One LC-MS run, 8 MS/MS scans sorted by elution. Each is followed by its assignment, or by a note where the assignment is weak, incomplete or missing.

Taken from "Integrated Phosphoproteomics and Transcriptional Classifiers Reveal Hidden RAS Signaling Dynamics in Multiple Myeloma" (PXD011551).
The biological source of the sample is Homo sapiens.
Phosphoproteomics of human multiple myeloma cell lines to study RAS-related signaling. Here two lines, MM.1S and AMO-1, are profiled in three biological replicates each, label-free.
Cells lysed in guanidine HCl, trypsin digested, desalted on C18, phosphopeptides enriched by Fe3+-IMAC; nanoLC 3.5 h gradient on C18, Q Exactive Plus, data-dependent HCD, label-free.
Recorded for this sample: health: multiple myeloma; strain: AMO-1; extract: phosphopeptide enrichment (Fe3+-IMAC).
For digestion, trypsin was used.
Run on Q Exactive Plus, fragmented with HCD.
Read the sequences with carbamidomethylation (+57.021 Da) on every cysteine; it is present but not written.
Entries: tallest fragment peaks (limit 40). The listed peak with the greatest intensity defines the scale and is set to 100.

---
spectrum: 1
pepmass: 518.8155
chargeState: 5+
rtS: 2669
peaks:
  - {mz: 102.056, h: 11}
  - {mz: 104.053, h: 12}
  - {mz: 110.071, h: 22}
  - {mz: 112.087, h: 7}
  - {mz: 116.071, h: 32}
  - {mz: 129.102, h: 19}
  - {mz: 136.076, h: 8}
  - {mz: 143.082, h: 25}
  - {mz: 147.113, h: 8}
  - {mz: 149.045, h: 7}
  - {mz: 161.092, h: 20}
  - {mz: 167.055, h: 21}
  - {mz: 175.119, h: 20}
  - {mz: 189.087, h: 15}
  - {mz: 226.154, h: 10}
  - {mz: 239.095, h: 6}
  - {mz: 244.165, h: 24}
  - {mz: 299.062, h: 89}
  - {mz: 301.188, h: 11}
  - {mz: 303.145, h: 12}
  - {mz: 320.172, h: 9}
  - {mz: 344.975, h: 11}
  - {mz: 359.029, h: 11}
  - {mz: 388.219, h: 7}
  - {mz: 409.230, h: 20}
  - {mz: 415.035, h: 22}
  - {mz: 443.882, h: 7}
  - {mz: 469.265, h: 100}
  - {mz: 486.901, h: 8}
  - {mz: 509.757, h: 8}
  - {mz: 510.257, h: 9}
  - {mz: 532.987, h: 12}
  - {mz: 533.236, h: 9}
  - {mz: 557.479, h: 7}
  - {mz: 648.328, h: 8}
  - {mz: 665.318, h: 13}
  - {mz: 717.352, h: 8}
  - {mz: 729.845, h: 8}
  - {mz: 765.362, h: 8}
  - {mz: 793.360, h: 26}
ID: STSSHGTDEMESSSYRDRS(+79.97)PHR selected as M+1
Confidence: 30%
Other contenders: STSSHGTDEMESS(+79.97)SYRDRSPHR selected as M+1 (10%); STSSHGTDEMES(+79.97)SSYRDRSPHR selected as M+1 (10%); STSSHGTDEMESSS(+79.97)YRDRSPHR selected as M+1 (5%)
Annotated peaks under the best match: 175.119 y1, 409.230 y3, 189.087 b2, 665.318 y11-H3PO4(2+), 729.845 y12-H3PO4(2+), 161.092 a2, 102.056 imm. E, 104.053 imm. M, 110.071 imm. H, 112.087 imm. R-NH3, 136.076 imm. Y

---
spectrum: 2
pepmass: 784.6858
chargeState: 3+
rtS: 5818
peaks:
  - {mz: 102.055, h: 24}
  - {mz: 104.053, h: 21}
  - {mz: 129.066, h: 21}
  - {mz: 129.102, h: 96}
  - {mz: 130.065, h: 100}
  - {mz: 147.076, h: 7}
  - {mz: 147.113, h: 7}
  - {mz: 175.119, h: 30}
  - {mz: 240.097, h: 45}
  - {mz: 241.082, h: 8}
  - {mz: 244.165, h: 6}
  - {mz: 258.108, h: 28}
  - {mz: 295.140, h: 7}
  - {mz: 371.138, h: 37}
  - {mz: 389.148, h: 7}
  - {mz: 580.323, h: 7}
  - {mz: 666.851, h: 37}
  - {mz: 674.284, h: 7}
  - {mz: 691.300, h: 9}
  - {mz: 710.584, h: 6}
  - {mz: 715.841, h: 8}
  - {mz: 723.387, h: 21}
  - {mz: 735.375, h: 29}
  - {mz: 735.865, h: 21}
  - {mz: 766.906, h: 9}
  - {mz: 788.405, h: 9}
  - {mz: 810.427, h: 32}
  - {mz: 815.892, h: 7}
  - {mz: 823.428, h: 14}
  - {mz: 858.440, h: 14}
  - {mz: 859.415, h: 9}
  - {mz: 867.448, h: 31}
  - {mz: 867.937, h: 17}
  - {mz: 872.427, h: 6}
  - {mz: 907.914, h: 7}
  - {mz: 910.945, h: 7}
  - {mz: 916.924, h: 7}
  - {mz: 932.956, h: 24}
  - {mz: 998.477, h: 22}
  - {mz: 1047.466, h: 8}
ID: EQMMNSSIS(+79.97)SGSGSLRTSQKR selected as M+1
Confidence: 25%
Other contenders: EQMMNSSISSGSGSLRTS(+79.97)QKR selected as M+1 (15%); EQMMNSSISS(+79.97)GSGSLRTSQKR selected as M+1 (15%); EQMMNSSISSGSGS(+79.97)LRTSQKR selected as M+1 (10%)
Annotated peaks under the best match: 175.119 y1, 715.841 y13(2+), 815.892 y15(2+), 859.415 y16(2+), 1047.466 y19(2+), 258.108 b2, 389.148 b3, 580.323 y11-NH3(2+), 666.851 y13-H3PO4(2+), 723.387 y14-H3PO4(2+), 766.906 y15-H3PO4(2+), 810.427 y16-H3PO4(2+), 867.448 y17-H3PO4(2+), 907.914 y17-NH3(2+), 932.956 y18-H3PO4(2+), 998.477 y19-H3PO4(2+), 240.097 b2-H2O, 241.082 b2-NH3, 371.138 b3-H2O, 102.055 a1, 104.053 imm. M

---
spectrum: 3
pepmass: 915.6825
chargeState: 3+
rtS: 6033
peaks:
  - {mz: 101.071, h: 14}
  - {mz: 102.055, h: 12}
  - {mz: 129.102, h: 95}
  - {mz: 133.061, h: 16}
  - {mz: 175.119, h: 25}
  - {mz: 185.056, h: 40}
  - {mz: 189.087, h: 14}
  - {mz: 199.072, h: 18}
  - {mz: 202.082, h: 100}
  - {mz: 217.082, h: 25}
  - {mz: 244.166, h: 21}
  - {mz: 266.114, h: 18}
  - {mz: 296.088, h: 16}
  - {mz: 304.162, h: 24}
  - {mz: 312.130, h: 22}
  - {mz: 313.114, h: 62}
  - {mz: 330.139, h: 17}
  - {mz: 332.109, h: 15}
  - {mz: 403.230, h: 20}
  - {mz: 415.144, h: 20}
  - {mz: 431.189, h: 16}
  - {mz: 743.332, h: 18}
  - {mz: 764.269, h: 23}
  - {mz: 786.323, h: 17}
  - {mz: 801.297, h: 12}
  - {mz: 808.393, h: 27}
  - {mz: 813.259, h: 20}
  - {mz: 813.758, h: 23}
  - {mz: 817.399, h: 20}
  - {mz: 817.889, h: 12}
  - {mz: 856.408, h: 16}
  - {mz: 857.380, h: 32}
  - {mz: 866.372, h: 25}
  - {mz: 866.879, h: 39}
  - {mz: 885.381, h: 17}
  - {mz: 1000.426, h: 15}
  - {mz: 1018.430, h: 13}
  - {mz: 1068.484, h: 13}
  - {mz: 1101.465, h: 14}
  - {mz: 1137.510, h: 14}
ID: ESDTKNEVN(+0.98)GT(+79.97)SEDIKSEGDTQS(+79.97)N
Confidence: 90%
Other contenders: none found
Formula: C100H163N29O57P2; Backbone bonds with an ion: 4 of 23; Organism: Homo sapiens
Annotated peaks: 133.061 y1, 217.082 b2, 332.109 b3, 1018.430 b9, 202.082 y2-H3PO4, 330.139 y3-H3PO4, 431.189 y4-H3PO4, 199.072 b2-H2O, 415.144 b4-H2O, 786.323 b7-H2O, 885.381 b8-H2O, 1000.426 b9-H2O, 102.055 a1, 189.087 a2, 101.071 imm. Q

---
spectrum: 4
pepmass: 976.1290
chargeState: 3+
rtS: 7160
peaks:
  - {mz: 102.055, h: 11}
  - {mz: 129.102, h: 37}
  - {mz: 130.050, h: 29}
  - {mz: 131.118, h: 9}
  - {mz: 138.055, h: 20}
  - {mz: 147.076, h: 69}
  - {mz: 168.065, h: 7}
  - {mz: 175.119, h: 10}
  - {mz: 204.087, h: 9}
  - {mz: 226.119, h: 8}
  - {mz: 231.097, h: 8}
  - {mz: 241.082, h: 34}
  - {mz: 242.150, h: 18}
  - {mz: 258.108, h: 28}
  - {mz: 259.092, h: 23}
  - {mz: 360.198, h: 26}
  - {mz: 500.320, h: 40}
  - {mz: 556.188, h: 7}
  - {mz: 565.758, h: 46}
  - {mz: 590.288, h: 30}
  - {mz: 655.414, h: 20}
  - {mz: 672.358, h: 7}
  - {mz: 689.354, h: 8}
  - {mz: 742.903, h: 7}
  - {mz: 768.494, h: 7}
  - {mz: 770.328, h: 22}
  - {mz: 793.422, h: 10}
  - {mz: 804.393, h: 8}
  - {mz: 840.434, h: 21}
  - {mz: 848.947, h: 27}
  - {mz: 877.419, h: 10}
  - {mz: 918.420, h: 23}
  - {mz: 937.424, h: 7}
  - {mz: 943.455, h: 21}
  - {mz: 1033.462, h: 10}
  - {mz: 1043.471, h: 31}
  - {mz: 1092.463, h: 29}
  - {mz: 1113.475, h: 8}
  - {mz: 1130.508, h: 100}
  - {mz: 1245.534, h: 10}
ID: KKEGVILTNESAAS(+79.97)TGQPDNDVTEGQR selected as M+2
Confidence: 40%
Other contenders: KKEGVILTNES(+79.97)AASTGQPDNDVTEGQR selected as M+2 (20%); KKEGVILTNESAAST(+79.97)GQPDNDVTEGQR selected as M+2 (20%); KKEGVILT(+79.97)NESAASTGQPDNDVTEGQR selected as M+2 (10%)
Organism: Homo sapiens
Annotated peaks under the best match: 175.119 y1, 360.198 y3, 590.288 y5, 689.354 y6, 804.393 y7, 918.420 y8, 1033.462 y9, 1130.508 y10, 565.758 y10(2+), 129.102 b2(2+), 655.414 b6, 768.494 b7, 1113.475 y10-NH3, 848.947 b17-H3PO4(2+), 226.119 internal QP, 231.097 internal TE, 102.055 imm. E

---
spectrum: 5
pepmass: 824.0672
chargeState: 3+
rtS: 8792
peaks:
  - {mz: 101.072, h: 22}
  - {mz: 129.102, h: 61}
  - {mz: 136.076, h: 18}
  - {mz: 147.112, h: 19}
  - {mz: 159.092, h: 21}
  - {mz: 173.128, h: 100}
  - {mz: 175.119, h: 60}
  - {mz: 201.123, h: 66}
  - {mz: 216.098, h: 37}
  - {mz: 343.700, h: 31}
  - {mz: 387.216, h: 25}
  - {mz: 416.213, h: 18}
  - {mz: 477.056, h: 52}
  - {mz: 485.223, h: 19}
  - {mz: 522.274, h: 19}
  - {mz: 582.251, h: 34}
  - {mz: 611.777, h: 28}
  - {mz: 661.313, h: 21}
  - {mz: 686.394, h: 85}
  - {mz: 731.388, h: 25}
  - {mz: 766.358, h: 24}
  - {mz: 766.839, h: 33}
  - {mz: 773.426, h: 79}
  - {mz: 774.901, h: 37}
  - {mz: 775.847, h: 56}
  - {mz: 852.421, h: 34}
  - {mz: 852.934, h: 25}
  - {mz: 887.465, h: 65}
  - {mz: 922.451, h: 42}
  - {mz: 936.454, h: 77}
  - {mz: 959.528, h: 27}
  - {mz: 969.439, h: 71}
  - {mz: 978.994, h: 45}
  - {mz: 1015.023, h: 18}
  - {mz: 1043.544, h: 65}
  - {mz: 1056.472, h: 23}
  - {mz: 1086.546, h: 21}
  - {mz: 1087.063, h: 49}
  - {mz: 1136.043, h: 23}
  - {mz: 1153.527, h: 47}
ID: LSSQIS(+79.97)AGEEKWNSVSPASAGKR selected as M+1
Confidence: 60%
Other contenders: LSSQISAGEEKWN(+0.98)S(+79.97)VSPASAGKR (20%)
Organism: Homo sapiens
Annotated peaks under the best match: 175.119 y1, 686.394 y7, 343.700 y7(2+), 773.426 y8, 387.216 y8(2+), 959.528 y10, 201.123 b2, 416.213 b4, 173.128 a2, 216.098 internal SAG, 101.072 imm. Q, 159.092 imm. W

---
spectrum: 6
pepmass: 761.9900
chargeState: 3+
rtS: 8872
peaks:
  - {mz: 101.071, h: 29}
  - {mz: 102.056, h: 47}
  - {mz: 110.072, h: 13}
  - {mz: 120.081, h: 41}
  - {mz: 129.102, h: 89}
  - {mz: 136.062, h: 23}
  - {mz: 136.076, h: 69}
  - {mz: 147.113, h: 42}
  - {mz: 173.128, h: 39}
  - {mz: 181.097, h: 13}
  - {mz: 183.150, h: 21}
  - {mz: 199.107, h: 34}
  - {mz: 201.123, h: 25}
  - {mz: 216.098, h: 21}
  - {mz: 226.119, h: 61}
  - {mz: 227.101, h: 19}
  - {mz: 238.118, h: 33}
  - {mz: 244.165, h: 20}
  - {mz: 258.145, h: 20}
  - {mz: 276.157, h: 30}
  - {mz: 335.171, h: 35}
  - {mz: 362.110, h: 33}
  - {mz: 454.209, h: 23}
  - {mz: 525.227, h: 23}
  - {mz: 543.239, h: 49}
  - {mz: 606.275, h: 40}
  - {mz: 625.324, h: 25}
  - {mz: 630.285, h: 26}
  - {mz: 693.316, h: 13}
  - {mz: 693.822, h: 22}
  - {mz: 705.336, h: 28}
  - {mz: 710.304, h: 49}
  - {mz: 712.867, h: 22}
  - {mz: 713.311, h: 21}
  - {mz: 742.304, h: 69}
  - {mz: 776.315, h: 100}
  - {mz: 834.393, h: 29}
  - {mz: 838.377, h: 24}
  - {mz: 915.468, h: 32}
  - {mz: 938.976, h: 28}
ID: TPESQPDT(+79.97)PPGT(+79.97)PLVSQDEK selected as M+1
Confidence: 85%
Other contenders: none found
Formula: C90H145N23O42P2; Backbone bonds with an ion: 7 of 19; Organism: Homo sapiens
Annotated peaks: 147.113 y1, 276.157 y2, 606.275 y5, 705.336 y6, 915.468 y8, 199.107 b2, 543.239 b5, 129.102 y1-H2O, 258.145 y2-H2O, 625.324 y12-H3PO4(2+), 181.097 b2-H2O, 525.227 b5-H2O, 101.071 imm. Q, 102.056 imm. E

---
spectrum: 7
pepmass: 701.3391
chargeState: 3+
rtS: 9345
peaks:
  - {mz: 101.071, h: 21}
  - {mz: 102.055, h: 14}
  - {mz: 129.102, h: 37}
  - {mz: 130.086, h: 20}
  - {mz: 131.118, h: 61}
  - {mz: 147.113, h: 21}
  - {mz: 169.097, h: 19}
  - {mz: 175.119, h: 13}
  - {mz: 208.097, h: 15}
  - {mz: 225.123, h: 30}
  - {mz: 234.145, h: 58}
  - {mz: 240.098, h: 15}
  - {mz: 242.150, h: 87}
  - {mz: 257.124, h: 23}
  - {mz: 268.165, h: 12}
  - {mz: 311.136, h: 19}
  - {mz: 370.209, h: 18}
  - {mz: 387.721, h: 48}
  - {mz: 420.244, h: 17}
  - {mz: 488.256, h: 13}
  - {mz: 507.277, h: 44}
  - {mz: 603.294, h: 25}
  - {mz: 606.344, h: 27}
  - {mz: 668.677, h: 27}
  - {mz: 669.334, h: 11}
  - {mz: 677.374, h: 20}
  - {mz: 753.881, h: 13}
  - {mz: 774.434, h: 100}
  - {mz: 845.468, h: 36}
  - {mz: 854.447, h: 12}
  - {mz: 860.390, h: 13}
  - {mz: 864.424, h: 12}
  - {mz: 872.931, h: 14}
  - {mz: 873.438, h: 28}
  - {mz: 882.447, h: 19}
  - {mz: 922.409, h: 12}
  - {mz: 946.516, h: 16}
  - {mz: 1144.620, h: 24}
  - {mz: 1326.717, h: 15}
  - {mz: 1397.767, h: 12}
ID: ESSRDTSPVRSFQPLAS(+79.97)R selected as M+2
Confidence: 40%
Other contenders: ESSRDTSPVRS(+79.97)FQPLASR selected as M+2 (15%)
Annotated peaks under the best match: 175.119 y1, 669.334 y11(2+), 860.390 b8, 1326.717 y12-H3PO4, 102.055 a1, 101.071 imm. Q

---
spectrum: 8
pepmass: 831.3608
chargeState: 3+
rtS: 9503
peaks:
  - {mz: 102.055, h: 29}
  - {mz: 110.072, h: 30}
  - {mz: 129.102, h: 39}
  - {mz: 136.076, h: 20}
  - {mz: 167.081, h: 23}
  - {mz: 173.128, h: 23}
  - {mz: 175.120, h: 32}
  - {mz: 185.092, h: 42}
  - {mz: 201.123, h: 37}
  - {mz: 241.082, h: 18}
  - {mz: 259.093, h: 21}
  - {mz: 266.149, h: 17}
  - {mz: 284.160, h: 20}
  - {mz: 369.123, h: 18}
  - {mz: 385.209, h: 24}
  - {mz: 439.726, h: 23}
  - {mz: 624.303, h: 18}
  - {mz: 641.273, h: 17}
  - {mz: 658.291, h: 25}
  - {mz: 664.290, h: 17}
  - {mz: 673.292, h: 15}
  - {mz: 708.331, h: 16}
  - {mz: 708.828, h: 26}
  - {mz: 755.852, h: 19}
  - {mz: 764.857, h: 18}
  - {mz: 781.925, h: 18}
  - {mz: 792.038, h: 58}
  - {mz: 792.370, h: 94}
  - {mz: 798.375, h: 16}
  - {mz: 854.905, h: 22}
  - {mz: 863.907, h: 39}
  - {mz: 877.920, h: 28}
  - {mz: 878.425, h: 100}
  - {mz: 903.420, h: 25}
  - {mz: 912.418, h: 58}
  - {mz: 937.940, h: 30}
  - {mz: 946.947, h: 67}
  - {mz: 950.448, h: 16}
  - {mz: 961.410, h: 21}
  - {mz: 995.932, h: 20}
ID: LSTTPS(+79.97)PTSS(+79.97)LHEDGVEDFRR selected as M+1
Confidence: 45%
Other contenders: LSTTPS(+79.97)PTS(+79.97)SLHEDGVEDFRR selected as M+1 (35%)
Annotated peaks under the best match: 175.120 y1, 439.726 y7(2+), 201.123 b2, 764.857 y13-H3PO4(2+), 863.907 y15-H3PO4(2+), 995.932 y17-H3PO4(2+), 284.160 b3-H2O, 385.209 b4-H2O, 173.128 a2, 798.375 prec-H3PO4(3+), 102.055 imm. E, 110.072 imm. H